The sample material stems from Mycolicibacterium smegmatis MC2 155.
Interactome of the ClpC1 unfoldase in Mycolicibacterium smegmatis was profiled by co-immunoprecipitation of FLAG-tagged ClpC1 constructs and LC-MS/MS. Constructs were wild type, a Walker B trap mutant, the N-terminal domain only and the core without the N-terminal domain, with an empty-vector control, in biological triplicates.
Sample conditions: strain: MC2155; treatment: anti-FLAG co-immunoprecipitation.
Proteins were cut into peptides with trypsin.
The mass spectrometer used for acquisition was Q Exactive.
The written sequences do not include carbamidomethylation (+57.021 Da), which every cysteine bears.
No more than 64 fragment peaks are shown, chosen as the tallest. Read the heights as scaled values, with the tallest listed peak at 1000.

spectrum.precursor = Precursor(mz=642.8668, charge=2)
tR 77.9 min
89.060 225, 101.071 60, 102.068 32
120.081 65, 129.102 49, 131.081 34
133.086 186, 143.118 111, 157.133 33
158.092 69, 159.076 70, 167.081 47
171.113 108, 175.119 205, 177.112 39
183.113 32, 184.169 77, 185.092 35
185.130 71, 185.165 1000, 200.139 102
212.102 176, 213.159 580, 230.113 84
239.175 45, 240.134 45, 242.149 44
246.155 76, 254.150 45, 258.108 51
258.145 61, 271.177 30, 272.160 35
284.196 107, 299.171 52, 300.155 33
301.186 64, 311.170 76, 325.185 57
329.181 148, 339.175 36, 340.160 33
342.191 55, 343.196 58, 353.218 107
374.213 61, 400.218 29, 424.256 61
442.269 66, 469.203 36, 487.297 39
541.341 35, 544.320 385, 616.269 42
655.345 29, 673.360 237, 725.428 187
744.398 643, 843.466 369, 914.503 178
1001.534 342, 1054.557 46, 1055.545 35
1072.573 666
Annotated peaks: 101.071 imm Q; 131.081 int AS-CO; 143.118 int AV-CO; 157.133 int IA-CO; 158.092 y1-NH3; 159.076 int AS; 171.113 int AV; 175.119 y1; 185.130 int IA; 185.165 a2; 212.102 int ASA-H2O; 213.159 b2; 230.113 int ASA; 240.134 int SAV-H2O; 242.149 int LQ; 246.155 y2; 254.150 int IAS-H2O; 258.108 int AEG; 258.145 int SAV; 272.160 int IAS; 284.196 b3; 299.171 int GLQ; 300.155 int VAE; 329.181 int ASAV; 343.196 int IASA; 353.218 b4-H2O; 374.213 y3; 424.256 b5-H2O; 442.269 b5; 487.297 y4; 544.320 y5; 655.345 y6-H2O; 673.360 y6; 744.398 y7; 843.466 y8; 914.503 y9; 1001.534 y10; 1054.557 y11-H2O; 1055.545 y11-NH3; 1072.573 y11
Top hit: VIASAVAEGLQAR - secure, 99%
Mods: none | Chemical formula: C55H97N17O18 | Calculated monoisotopic mass: 1283.7197 Da | Mass error: -0.5 ppm | Cleavages seen: 11 of 12 | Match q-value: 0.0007 | Source protein: Small ribosomal subunit protein uS2 (rpsB, A0QVB8) | Position in protein: 216-228 | Organism: Mycolicibacterium smegmatis | Precursor neutral mass: 1283.719 Da | Residues whose order the peaks leave open: V1-I2